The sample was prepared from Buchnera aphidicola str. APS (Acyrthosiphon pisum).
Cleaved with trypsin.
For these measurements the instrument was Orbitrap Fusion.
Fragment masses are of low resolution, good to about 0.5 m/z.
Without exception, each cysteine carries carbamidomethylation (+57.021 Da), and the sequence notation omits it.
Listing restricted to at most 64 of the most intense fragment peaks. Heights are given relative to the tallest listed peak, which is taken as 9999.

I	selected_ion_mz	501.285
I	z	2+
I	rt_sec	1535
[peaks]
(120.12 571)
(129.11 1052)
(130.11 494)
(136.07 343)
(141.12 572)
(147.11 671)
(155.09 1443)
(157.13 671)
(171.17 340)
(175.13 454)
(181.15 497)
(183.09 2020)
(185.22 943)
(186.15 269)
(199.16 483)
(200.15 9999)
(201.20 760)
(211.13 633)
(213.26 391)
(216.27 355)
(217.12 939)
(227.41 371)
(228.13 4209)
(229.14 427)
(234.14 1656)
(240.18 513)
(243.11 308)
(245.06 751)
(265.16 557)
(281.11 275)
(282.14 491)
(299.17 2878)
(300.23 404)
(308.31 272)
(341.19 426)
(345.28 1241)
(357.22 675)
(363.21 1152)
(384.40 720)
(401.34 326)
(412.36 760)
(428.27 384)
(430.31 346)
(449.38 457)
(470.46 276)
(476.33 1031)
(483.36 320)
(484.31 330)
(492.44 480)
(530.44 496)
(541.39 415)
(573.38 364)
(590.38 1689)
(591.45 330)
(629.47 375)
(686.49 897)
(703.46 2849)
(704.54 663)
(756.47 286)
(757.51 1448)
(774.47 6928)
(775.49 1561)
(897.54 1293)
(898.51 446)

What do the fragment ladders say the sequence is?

At charge 2+, a precursor m/z of 501.285 gives a neutral mass of 1000.555 Da.

y ladder, starting at 19.018 for water plus a proton, read from the C-terminus:
y1 147.11: +128.09 = K/Q
y2 234.14: +87.03 = S
y3 363.21: +129.07 = E
y4 476.33: +113.12 = L/I
y5 590.38: +114.05 = N
y6 703.46: +113.08 = L/I
y7 774.47: +71.01 = A
Difference between MH+ and the last y ion: 227.09 = tentatively A + R, or K/Q + V, or L/I + N, order unknown

We read the b series from the N-terminus, starting from a proton (1.007):
b2 228.13: +227.12 = tentatively A + R, or K/Q + V, or L/I + N, order unknown
b3 299.17: +71.04 = A
b4 412.36: +113.19 = L/I

That gives (227.12 Da)ALNLES(K/Q); these steps do not settle the rest. Any L could be I.

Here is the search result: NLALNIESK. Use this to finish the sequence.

NL accounts for the 227.12 gap (calc. 227.127).
Total: 1000.555 Da calculated, 1000.555 Da from the precursor.

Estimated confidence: near certain
Ions assigned: 129.11 y1-H2O, 147.11 y1, 200.15 a2, 211.13 b2-NH3, 217.12 y2-NH3, 228.13 b2, 234.14 y2, 281.11 b3-H2O, 282.14 b3-NH3, 299.17 b3, 345.28 y3-H2O, 363.21 y3, 412.36 b4, 476.33 y4, 573.38 y5-NH3, 590.38 y5, 591.45 y5 iso1, 686.49 y6-NH3, 703.46 y6, 704.54 y6 iso1, 756.47 y7-H2O, 757.51 y7-NH3, 774.47 y7, 775.49 y7 iso1